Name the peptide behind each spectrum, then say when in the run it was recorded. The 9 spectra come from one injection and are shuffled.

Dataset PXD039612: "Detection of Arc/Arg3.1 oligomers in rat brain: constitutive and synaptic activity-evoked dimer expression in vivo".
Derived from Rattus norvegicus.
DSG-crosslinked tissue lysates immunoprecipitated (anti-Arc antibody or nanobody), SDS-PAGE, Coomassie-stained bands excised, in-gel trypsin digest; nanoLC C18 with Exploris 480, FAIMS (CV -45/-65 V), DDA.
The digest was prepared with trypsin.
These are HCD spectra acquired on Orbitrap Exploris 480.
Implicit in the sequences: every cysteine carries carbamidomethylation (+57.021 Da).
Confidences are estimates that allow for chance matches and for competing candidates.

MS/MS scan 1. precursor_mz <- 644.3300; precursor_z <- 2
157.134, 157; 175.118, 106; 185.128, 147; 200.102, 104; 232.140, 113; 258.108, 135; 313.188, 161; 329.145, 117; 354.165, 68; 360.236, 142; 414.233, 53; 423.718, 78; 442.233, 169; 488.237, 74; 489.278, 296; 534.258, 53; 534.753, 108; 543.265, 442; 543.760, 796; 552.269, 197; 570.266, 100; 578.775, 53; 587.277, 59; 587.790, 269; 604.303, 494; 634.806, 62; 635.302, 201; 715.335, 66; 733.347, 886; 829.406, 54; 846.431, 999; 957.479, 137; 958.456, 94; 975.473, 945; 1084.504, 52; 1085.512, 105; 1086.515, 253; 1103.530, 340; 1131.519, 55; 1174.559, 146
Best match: LAQELEDEKGR
Match confidence: confident, 99%
Fragment annotation:
m/z 157.134: a2
m/z 175.118: y1
m/z 185.128: b2
m/z 200.102: internal AQ
m/z 232.140: y2
m/z 258.108: internal QE
m/z 313.188: b3
m/z 329.145: internal AQE
m/z 360.236: y3
m/z 414.233: a4
m/z 423.718: y7²⁺
m/z 442.233: b4
m/z 488.237: y8²⁺
m/z 489.278: y4
m/z 543.265: y9-H2O²⁺
m/z 543.760: y9-NH3²⁺
m/z 552.269: y9²⁺
m/z 587.277: y5-NH3
m/z 587.790: y10²⁺
m/z 604.303: y5
m/z 715.335: y6-H2O
m/z 733.347: y6
m/z 829.406: y7-NH3
m/z 846.431: y7
m/z 975.473: y8
m/z 1085.512: y9-H2O
m/z 1103.530: y9
m/z 1174.559: y10
Recorded at 18.7 min

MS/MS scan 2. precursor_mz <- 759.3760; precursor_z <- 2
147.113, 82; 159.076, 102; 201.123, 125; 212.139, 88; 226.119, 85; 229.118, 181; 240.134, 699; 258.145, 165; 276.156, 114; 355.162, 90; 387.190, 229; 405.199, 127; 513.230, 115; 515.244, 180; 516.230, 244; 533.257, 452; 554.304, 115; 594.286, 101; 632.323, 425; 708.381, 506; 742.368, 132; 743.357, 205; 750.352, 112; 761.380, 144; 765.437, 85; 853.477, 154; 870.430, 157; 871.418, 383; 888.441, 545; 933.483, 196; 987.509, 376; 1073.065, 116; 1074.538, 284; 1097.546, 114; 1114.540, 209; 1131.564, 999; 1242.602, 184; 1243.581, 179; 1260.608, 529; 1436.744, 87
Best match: GTVEGSVQQVQEEK
Match confidence: confident, 99%
Fragment annotation:
m/z 147.113: y1
m/z 159.076: b2
m/z 201.123: internal TV
m/z 229.118: internal VE
m/z 240.134: b3-H2O
m/z 258.145: b3
m/z 276.156: y2
m/z 387.190: b4
m/z 405.199: y3
m/z 513.230: b6-H2O
m/z 515.244: y4-H2O
m/z 516.230: y4-NH3
m/z 533.257: y4
m/z 632.323: y5
m/z 742.368: y6-H2O
m/z 743.357: y6-NH3
m/z 870.430: y7-H2O
m/z 871.418: y7-NH3
m/z 888.441: y7
m/z 987.509: y8
m/z 1074.538: y9
m/z 1114.540: y10-NH3
m/z 1131.564: y10
m/z 1242.602: b12
m/z 1243.581: y11-NH3
m/z 1260.608: y11
Recorded at 26.8 min

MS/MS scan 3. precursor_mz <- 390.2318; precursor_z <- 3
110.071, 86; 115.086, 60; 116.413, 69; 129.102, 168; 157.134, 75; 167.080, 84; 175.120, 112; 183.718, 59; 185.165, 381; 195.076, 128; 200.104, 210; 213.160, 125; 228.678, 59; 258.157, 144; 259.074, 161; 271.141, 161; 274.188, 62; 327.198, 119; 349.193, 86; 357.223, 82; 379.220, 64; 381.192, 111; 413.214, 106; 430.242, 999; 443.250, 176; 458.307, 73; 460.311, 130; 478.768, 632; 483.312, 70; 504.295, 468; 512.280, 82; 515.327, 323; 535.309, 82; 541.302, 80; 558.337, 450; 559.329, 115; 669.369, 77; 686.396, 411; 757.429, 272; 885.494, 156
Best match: VLAGAAQKPASR
Match confidence: confident, 99%
Fragment annotation:
m/z 175.120: y1
m/z 185.165: a2
m/z 200.104: internal AQ
m/z 213.160: b2
m/z 271.141: internal AAQ
m/z 379.220: y7²⁺
m/z 413.214: y4-NH3
m/z 430.242: y4
m/z 443.250: y9²⁺
m/z 478.768: y10²⁺
m/z 535.309: y11²⁺
m/z 558.337: y5
m/z 669.369: y6-NH3
m/z 686.396: y6
m/z 757.429: y7
m/z 885.494: y9
Recorded at 15.5 min

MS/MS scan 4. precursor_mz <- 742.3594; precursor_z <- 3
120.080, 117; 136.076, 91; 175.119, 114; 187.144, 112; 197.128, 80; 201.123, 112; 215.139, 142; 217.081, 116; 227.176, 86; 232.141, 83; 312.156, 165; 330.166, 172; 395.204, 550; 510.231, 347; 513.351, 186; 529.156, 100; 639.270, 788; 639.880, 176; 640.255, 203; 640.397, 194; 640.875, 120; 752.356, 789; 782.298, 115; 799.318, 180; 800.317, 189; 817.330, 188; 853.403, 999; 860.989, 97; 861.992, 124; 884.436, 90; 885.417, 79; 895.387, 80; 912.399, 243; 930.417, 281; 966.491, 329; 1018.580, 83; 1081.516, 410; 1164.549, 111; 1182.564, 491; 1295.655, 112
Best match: GGSDNDASLIITDLTLEDYGR
Match confidence: confident, 99%
Fragment annotation:
m/z 136.076: immonium Y
m/z 175.119: y1
m/z 187.144: internal IT-CO
m/z 197.128: internal IT-H2O
m/z 201.123: internal SL
m/z 215.139: internal IT
m/z 217.081: internal TD
m/z 227.176: internal LI
m/z 232.141: y2
m/z 312.156: internal ITD-H2O
m/z 330.166: internal ITD
m/z 395.204: y3
m/z 510.231: y4
m/z 529.156: b6-NH3
m/z 639.270: y5
m/z 752.356: y6
m/z 799.318: b9-H2O
m/z 817.330: b9
m/z 853.403: y7
m/z 912.399: b10-H2O
m/z 930.417: b10
m/z 966.491: y8
m/z 1081.516: y9
m/z 1164.549: y10-H2O
m/z 1182.564: y10
m/z 1295.655: y11
Recorded at 104.5 min

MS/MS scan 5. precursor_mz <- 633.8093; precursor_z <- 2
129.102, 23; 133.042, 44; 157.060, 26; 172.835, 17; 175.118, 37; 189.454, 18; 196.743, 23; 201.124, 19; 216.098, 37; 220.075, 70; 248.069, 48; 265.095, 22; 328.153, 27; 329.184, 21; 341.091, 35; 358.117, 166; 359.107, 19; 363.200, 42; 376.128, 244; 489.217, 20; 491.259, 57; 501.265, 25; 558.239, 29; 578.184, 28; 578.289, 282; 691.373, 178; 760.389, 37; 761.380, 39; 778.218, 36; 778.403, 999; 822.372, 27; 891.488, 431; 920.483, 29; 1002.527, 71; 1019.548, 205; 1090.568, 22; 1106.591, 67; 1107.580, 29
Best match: CSQISLSQSTR
Match confidence: confident, 99%
Fragment annotation:
m/z 133.042: a1
m/z 175.118: y1
m/z 201.124: internal IS
m/z 216.098: internal SQ
m/z 220.075: a2
m/z 248.069: b2
m/z 329.184: internal SQI
m/z 358.117: b3-H2O
m/z 359.107: b3-NH3
m/z 363.200: y3
m/z 376.128: b3
m/z 489.217: b4
m/z 491.259: y4
m/z 501.265: y9-H2O²⁺
m/z 558.239: b5-H2O
m/z 578.289: y5
m/z 691.373: y6
m/z 760.389: y7-H2O
m/z 761.380: y7-NH3
m/z 778.403: y7
m/z 891.488: y8
m/z 1002.527: y9-NH3
m/z 1019.548: y9
m/z 1106.591: y10
Recorded at 24.0 min

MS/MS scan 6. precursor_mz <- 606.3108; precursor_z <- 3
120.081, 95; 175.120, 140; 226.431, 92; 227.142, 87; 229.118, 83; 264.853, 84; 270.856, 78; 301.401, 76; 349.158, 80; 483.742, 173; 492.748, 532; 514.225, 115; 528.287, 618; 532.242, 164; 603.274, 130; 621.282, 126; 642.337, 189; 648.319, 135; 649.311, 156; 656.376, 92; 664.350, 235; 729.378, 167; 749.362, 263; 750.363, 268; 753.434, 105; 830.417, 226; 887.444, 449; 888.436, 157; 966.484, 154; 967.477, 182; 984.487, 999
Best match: IDFSSIAVPGTSNPQQR
Match confidence: confident, 99%
Fragment annotation:
m/z 120.081: immonium F
m/z 175.120: y1
m/z 229.118: b2
m/z 483.742: y9-H2O²⁺
m/z 492.748: y9²⁺
m/z 528.287: y4
m/z 532.242: b5-H2O
m/z 642.337: y5
m/z 729.378: y6
m/z 830.417: y7
m/z 887.444: y8
m/z 966.484: y9-H2O
m/z 967.477: y9-NH3
m/z 984.487: y9
Recorded at 72.6 min

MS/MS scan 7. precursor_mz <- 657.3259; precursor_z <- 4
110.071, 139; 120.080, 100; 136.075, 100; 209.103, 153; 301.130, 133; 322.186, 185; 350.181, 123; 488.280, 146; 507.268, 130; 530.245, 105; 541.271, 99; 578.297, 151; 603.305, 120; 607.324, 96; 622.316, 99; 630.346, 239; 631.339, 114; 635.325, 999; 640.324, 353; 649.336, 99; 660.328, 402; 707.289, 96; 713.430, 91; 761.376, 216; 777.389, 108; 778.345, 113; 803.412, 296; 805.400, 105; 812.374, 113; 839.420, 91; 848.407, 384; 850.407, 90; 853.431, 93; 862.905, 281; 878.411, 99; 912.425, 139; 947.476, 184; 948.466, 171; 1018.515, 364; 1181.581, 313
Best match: AHLAGGAGPAVGWYHYAVSTGDEALR
Match confidence: confident, 99%
Fragment annotation:
m/z 110.071: immonium H
m/z 136.075: immonium Y
m/z 209.103: b2
m/z 301.130: internal YH
m/z 322.186: b3
m/z 488.280: y4
m/z 507.268: b6
m/z 578.297: b7
m/z 603.305: y5
m/z 635.325: b8
m/z 660.328: y6
m/z 761.376: y7
m/z 803.412: b10
m/z 848.407: y8
m/z 862.905: y15²⁺
m/z 912.425: y16²⁺
m/z 947.476: y9
m/z 1018.515: y10
m/z 1181.581: y11
Recorded at 72.7 min

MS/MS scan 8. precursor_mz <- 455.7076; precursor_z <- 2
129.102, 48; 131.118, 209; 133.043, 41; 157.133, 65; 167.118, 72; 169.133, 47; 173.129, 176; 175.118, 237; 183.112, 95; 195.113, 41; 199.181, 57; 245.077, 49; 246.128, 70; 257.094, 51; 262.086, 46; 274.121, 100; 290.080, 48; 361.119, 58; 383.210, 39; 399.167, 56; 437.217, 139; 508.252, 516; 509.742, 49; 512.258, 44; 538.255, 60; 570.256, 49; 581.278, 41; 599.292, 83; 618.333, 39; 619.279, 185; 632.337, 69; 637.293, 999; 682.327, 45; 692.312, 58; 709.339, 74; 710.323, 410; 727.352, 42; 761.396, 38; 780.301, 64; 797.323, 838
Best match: LCEAFDR
Match confidence: confident, 99%
Fragment annotation:
m/z 133.043: immonium C(cam)
m/z 175.118: y1
m/z 246.128: a2
m/z 262.086: internal CE-CO
m/z 274.121: b2
m/z 290.080: internal CE
m/z 361.119: internal CEA
m/z 399.167: y6²⁺
m/z 437.217: y3
m/z 508.252: y4
m/z 619.279: y5-H2O
m/z 637.293: y5
m/z 780.301: y6-NH3
m/z 797.323: y6
Recorded at 25.7 min

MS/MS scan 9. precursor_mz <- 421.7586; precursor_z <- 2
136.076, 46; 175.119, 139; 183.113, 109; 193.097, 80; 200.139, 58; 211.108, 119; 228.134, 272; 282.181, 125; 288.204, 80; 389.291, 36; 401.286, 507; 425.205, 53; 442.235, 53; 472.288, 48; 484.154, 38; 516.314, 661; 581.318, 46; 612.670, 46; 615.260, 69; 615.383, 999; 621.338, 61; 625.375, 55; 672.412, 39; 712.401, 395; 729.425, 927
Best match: LNVDIIR
Match confidence: confident, 99%
Fragment annotation:
m/z 175.119: y1
m/z 200.139: a2
m/z 211.108: b2-NH3
m/z 228.134: b2
m/z 288.204: y2
m/z 401.286: y3
m/z 425.205: b4-NH3
m/z 442.235: b4
m/z 516.314: y4
m/z 615.383: y5
m/z 712.401: y6-NH3
m/z 729.425: y6
Recorded at 48.3 min